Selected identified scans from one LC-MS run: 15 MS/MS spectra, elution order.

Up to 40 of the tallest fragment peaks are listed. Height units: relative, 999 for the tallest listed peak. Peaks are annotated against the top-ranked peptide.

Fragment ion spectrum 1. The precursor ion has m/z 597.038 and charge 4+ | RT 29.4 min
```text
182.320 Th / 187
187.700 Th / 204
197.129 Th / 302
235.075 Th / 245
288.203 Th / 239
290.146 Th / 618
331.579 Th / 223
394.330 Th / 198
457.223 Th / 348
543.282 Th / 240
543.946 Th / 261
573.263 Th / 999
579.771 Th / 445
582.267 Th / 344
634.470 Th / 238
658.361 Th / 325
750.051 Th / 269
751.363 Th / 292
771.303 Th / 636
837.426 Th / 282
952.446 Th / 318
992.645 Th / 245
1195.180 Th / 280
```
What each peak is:
573.263  y5
290.146  y2
579.771  y11(2+)
457.223  y8(2+)
582.267  b4
751.363  y14(2+)
543.946  y15(3+)
Putative peptide: FRYDSSKTELASSPDKPADDR (confidence 0.90)

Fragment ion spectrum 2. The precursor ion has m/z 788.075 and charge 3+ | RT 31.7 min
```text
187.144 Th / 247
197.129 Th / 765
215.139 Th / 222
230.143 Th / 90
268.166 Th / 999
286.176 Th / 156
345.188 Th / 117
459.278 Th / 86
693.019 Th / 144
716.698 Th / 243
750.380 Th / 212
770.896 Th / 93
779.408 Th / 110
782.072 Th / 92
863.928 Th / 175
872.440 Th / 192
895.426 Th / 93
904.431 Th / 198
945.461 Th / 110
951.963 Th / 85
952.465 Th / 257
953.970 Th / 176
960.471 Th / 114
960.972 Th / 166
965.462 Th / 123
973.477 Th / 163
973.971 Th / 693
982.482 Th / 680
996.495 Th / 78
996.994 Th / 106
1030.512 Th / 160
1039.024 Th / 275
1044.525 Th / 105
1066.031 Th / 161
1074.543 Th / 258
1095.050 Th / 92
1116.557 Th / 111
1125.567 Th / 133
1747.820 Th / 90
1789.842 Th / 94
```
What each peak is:
268.166  b3-H2O
197.129  b2-H2O
973.971  y18-NH3(2+)
982.482  y18(2+)
1039.024  y19(2+)
1074.543  y20(2+)
952.465  b18(2+)
187.144  a2
716.698  y20(3+)
215.139  b2
750.380  y21(3+)
872.440  y16(2+)
953.970  y17(2+)
863.928  y16-NH3(2+)
973.477  y18-H2O(2+)
1066.031  y20-NH3(2+)
1030.512  y19-NH3(2+)
286.176  b3
693.019  y19(3+)
345.188  y6(2+)
1116.557  y21-NH3(2+)
779.408  y14(2+)
945.461  y17-NH3(2+)
770.896  y14-NH3(2+)
782.072  p-H2O(3+)
230.143  y4(2+)
459.278  y4
Putative peptide: LTAIGYGETRPVATNETEAGRR (confidence 0.90)

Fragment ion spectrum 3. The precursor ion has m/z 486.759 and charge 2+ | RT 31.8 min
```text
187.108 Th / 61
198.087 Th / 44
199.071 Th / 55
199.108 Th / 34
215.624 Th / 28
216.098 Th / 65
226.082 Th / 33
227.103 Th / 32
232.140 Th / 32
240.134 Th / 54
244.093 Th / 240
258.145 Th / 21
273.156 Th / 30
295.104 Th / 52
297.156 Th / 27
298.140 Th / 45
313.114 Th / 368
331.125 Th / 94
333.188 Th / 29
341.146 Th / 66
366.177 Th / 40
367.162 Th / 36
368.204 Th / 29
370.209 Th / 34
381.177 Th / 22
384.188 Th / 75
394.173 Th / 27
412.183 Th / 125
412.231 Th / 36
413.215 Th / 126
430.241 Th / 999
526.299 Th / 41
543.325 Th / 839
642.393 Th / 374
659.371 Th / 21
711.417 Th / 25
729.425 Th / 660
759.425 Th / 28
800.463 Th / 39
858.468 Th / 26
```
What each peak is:
430.241  y4
543.325  y5
729.425  y7
642.393  y6
313.114  b4-H2O
244.093  b3
413.215  y4-NH3
412.183  b5-H2O
331.125  b4
216.098  a3
187.108  int SV
240.134  int ASV-H2O
526.299  y5-NH3
800.463  y8
412.231  y4-H2O
199.108  int PT
226.082  b3-H2O
232.140  y2
333.188  y3
711.417  y7-H2O
258.145  int ASV
Putative peptide: DGASVLPTGR (confidence 0.99)

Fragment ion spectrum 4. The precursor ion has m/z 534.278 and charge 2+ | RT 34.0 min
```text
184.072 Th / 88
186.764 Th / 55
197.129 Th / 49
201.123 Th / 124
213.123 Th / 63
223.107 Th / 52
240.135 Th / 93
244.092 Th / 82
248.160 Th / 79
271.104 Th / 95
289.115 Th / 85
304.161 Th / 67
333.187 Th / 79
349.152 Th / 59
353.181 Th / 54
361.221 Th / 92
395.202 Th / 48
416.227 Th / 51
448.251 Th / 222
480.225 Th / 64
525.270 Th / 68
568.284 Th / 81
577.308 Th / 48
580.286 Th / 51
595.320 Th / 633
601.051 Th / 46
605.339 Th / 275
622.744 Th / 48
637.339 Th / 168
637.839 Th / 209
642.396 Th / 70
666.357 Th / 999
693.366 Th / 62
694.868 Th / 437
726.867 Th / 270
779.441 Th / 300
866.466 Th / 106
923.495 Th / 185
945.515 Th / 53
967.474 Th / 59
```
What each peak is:
666.357  y6
595.320  y5
779.441  y7
448.251  y4
923.495  y9
201.123  int SL
866.466  y8
271.104  b4-H2O
361.221  y3
184.072  b3-H2O
289.115  b4
525.270  p-H2O(2+)
577.308  y5-H2O
Putative peptide: GSGSLAFSSVR (confidence 0.99)

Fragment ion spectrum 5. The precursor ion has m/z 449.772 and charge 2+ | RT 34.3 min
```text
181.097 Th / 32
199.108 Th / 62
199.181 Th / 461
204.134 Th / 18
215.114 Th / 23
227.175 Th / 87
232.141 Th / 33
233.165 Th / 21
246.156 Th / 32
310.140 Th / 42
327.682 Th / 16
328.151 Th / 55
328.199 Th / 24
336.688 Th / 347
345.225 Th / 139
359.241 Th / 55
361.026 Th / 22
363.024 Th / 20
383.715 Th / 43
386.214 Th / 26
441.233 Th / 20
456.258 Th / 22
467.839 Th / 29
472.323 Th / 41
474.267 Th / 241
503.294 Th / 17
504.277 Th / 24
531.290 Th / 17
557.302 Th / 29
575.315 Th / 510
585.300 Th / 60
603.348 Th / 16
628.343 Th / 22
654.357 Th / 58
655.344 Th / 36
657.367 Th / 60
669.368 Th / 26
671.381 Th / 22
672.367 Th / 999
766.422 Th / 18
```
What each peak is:
672.367  y6
575.315  y5
199.181  a2
336.688  y6(2+)
474.267  y4
345.225  y3
227.175  b2
199.108  int PT
654.357  y6-H2O
328.151  int PTE
310.140  int PTE-H2O
655.344  y6-NH3
232.141  y2
181.097  int PT-H2O
557.302  y5-H2O
328.199  y3-NH3
215.114  y2-NH3
456.258  y4-H2O
441.233  int IPTE
327.682  y6-H2O(2+)
Putative peptide: IIPTELGR (confidence 0.99)

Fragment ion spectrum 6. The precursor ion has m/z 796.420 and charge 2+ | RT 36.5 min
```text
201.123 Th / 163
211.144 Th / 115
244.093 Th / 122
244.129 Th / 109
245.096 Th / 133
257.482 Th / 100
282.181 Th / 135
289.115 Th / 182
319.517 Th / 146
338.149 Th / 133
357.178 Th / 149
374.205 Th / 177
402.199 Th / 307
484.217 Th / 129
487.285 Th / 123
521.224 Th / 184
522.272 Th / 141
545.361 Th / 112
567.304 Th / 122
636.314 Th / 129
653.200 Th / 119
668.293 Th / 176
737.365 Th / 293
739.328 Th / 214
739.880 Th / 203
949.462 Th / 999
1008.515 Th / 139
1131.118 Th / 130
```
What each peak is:
949.462  y9
402.199  b5
739.328  y7
739.880  y15(2+)
521.224  y5
289.115  int SGSG
374.205  a5
668.293  y6
201.123  b2
282.181  int PIA
211.144  int PI
244.129  y2-H2O
Putative peptide: ISGSGLKPIAFGDSDK (confidence 0.90)

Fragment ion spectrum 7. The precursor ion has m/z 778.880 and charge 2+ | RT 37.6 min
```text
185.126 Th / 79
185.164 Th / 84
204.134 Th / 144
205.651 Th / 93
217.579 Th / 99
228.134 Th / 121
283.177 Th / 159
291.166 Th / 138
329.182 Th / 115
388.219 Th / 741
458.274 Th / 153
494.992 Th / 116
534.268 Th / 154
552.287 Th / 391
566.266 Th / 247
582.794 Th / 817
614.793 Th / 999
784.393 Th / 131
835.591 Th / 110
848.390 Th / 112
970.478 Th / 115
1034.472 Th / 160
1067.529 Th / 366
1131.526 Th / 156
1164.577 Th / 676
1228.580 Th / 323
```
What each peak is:
614.793  y10(2+)
582.794  y10-CH4SO(2+)
1164.577  y10-CH4SO
1067.529  y9-CH4SO
1228.580  y10
566.266  y9(2+)
1034.472  y8
1131.526  y9
534.268  y9-CH4SO(2+)
458.274  y4
784.393  y7-CH4SO
228.134  b3
970.478  y8-CH4SO
329.182  b4
848.390  y7
Putative peptide: GIGTPPWENM(ox)PVSR (confidence 0.90)

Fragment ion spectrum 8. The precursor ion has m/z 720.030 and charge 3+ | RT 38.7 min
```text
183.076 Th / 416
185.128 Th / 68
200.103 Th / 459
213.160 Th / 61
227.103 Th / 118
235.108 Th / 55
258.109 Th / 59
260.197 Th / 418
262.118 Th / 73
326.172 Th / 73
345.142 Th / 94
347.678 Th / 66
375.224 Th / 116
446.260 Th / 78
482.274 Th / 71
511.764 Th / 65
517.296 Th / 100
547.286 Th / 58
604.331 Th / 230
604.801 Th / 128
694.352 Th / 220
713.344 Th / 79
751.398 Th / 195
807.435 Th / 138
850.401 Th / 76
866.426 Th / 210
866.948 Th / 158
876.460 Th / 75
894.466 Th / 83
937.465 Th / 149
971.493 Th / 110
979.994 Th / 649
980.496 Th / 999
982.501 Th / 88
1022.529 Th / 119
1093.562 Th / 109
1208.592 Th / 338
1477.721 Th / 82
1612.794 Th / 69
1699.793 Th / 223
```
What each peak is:
980.496  y18(2+) iso1
979.994  y18(2+)
200.103  b2
260.197  y2
183.076  b2-NH3
604.331  y6
694.352  int PEVRPD
866.426  y8
751.398  y7
866.948  y16(2+)
937.465  y9
227.103  int PE
375.224  y3
1093.562  b10
517.296  y5
345.142  int SAAD
1477.721  y14
446.260  y4
326.172  int PEV
482.274  int PEVR
258.109  int AAD
547.286  b10(2+)
235.108  int FS
Putative peptide: AQPEVRPDLSQADFSAADLK (confidence 0.99)

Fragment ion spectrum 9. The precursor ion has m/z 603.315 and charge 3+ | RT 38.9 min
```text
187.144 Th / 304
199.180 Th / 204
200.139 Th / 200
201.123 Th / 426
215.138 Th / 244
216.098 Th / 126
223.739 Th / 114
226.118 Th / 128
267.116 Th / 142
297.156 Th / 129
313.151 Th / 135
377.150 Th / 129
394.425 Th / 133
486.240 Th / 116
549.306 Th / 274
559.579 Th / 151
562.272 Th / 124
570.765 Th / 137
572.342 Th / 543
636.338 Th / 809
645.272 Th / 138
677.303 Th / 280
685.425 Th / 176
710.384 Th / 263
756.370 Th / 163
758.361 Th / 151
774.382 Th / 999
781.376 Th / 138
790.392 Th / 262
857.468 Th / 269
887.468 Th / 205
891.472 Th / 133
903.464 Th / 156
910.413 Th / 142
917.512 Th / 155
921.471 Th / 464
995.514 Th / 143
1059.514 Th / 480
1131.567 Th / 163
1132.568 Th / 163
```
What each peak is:
774.382  b8
636.338  y6
572.342  y6-CH4SO
1059.514  b11
921.471  y9
549.306  y5
857.468  y9-CH4SO
710.384  b8-CH4SO
887.468  b9
685.425  y7-CH4SO
756.370  b8-H2O
1131.567  y12-NH3
1132.568  y12-NH3 iso1
903.464  y9-H2O
995.514  b11-CH4SO
377.150  int SAAM(ox)
486.240  b4-H2O
Putative peptide: KM(ox)IDVGGGIGDISAAM(ox)LK (confidence 0.90)

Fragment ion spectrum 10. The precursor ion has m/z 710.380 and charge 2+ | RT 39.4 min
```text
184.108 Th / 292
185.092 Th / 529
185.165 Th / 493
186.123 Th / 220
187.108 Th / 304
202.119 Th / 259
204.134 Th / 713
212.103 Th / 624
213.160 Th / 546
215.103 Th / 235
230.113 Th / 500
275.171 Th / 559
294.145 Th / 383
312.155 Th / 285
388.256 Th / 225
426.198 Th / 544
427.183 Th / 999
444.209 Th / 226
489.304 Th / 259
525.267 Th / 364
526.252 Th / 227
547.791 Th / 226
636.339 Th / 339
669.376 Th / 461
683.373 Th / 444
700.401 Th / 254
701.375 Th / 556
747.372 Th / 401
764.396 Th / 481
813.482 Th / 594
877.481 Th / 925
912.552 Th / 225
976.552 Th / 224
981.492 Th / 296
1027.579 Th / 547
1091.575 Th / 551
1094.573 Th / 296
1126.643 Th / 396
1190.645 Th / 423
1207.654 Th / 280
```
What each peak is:
427.183  b4-NH3
877.481  y8
204.134  y2
212.103  b2-H2O
813.482  y8-CH4SO
275.171  y3
701.375  p-H2O(2+)
1091.575  y10
1027.579  y10-CH4SO
213.160  int VI
426.198  b4-H2O
230.113  b2
185.165  int VI-CO
764.396  y7
1190.645  y11
747.372  y7-NH3
1126.643  y11-CH4SO
525.267  b5-H2O
636.339  y6
187.108  y2-NH3
312.155  b3-NH3
489.304  y5
202.119  a2
700.401  y7-CH4SO
215.103  int VD
526.252  b5-NH3
444.209  b4
912.552  y9-CH4SO
388.256  y4
976.552  y9
186.123  y2-H2O
Putative peptide: QTVDVIQM(ox)TLAGK (confidence 0.99)

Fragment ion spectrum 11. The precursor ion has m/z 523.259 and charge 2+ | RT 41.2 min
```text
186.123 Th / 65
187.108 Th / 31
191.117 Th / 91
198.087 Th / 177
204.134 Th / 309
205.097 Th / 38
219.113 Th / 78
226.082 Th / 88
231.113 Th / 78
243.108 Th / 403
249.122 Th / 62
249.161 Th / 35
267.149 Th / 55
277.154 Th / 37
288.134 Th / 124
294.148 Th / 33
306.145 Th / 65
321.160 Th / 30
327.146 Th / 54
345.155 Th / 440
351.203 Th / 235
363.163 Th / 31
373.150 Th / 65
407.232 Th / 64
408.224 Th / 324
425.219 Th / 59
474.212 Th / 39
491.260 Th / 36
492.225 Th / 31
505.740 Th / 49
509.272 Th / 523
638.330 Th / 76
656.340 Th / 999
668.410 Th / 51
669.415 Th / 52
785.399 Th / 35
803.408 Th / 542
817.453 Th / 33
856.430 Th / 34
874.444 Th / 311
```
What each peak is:
656.340  y6
803.408  y7
509.272  y5
243.108  b3
408.224  y4
874.444  y8
204.134  y2
351.203  y3
288.134  int FTG-H2O
191.117  int AF-CO
226.082  b3-NH3
231.113  int FT-H2O
219.113  int AF
638.330  y6-H2O
306.145  int FTG
186.123  y2-H2O
373.150  b4-NH3
249.122  int FT
205.097  int GF
491.260  y5-H2O
785.399  y7-H2O
856.430  y8-H2O
363.163  int TGFG
187.108  y2-NH3
Putative peptide: GNAFFTGFGK (confidence 0.99)

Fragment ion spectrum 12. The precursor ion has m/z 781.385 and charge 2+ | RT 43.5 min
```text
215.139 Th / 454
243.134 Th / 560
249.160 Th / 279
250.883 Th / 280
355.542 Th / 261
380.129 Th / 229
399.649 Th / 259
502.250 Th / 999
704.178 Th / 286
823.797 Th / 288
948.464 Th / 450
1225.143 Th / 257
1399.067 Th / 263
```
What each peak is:
502.250  y4
243.134  b2
215.139  a2
948.464  y8
Putative peptide: IEEELGELFPEEK (confidence 0.90)

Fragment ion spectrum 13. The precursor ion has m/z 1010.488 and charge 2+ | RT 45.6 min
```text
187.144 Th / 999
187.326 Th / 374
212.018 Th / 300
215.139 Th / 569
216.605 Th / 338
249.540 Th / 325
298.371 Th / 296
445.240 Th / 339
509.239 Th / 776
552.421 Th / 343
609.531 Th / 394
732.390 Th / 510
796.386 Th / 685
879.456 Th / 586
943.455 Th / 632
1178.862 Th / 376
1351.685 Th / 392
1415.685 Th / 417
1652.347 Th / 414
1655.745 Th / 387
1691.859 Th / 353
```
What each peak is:
187.144  a2
509.239  y4
796.386  y7
943.455  y8
879.456  y8-CH4SO
215.139  b2
732.390  y7-CH4SO
1415.685  y13
1351.685  y13-CH4SO
445.240  y4-CH4SO
Putative peptide: TLENFGSTNLFSSISM(ox)QK (confidence 0.90)

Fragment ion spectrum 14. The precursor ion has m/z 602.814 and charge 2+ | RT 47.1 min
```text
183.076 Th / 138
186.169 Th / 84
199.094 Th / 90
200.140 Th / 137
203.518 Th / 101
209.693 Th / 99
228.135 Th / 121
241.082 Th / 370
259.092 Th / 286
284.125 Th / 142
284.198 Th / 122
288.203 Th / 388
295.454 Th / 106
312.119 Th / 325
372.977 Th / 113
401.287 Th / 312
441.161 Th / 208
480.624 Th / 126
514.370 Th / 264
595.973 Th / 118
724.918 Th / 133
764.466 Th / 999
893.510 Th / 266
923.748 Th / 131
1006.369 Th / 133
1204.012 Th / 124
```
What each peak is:
764.466  y6
288.203  y2
241.082  int EE-H2O
312.119  b3
401.287  y3
259.092  int EE
893.510  y7
514.370  y4
441.161  b4
284.125  a3
183.076  b2
Putative peptide: (pyro)-QAEEYSLLLR (confidence 0.99)

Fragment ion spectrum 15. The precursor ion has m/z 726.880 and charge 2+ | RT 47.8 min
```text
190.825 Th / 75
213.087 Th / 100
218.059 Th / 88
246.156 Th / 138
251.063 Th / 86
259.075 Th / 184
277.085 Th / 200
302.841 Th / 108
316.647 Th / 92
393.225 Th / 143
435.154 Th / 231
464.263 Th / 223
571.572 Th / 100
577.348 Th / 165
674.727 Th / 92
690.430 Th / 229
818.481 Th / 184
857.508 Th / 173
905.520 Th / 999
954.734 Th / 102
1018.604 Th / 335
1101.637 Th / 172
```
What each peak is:
905.520  y8
1018.604  y9
435.154  b4
690.430  y6
464.263  y4
277.085  int EM(ox)
259.075  int EM(ox)-H2O
818.481  y7
1101.637  y10-CH4SO
577.348  y5
393.225  y3
246.156  y2
Putative peptide: SAEM(ox)ISQLLAFAR (confidence 0.99)

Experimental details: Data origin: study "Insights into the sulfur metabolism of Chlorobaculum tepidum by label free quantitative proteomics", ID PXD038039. The sample is from Chlorobaculum tepidum TLS. Sample conditions: material: extracellular sulfur globules; time: 20 hours post incubation. Digestion protease: trypsin. The technique used to fragment the peptides was HCD.